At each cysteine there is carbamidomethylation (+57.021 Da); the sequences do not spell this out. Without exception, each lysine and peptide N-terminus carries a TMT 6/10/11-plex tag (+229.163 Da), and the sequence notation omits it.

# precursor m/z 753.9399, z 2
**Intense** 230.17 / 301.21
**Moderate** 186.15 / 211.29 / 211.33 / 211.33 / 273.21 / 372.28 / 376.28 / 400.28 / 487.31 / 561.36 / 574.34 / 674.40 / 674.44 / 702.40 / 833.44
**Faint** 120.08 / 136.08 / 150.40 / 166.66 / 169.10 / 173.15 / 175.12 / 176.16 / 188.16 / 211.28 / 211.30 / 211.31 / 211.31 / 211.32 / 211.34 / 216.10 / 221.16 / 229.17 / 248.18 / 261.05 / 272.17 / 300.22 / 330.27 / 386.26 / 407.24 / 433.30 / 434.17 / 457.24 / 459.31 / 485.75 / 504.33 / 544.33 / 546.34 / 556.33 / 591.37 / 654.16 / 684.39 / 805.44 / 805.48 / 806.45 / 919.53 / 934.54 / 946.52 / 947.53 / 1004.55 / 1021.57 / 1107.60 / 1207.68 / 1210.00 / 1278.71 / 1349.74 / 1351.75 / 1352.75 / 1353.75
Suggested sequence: AVSSQMIGQK
Confidence: very high, 99%
Lower-ranked matches: nothing close
Mods: only the fixed ones | Chemical formula: C59[13C]8H117N15[15N]2O19S | Calculated mass: 1505.8641 Da | Matched intensity: 71% | Bonds covered: 9 of 9 | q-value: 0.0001 | Protein match: Succinate--CoA ligase [ADP-forming] subunit beta, mitochondrial (Sucla2, Q9Z2I9) | Protein's organism: Mus musculus | Measured neutral mass: 1505.865 Da
Peak identities: 376.28 is y1+; 504.33 is y2+; 561.36 is y3+; 674.44 is y4+; 805.48 is y5+; 1107.60 is y8+; 301.21 is b1+; 400.28 is b2+; 487.31 is b3+; 574.34 is b4+; 702.40 is b5+; 833.44 is b6+; 946.52 is b7+; 544.33 is y3-NH3+; 556.33 is b4-H2O+; 684.39 is b5-H2O+; 273.21 is a1+; 372.28 is a2+; 459.31 is a3+; 546.34 is a4+; 674.40 is a5+; 805.44 is a6+; 216.10 is int. SQ; 434.17 is int. SSQM; 230.17 is intact tag

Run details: The sample was prepared from Mus musculus. The sample: material: liver. Digestion enzyme: trypsin. The spectra were recorded on Q Exactive HF.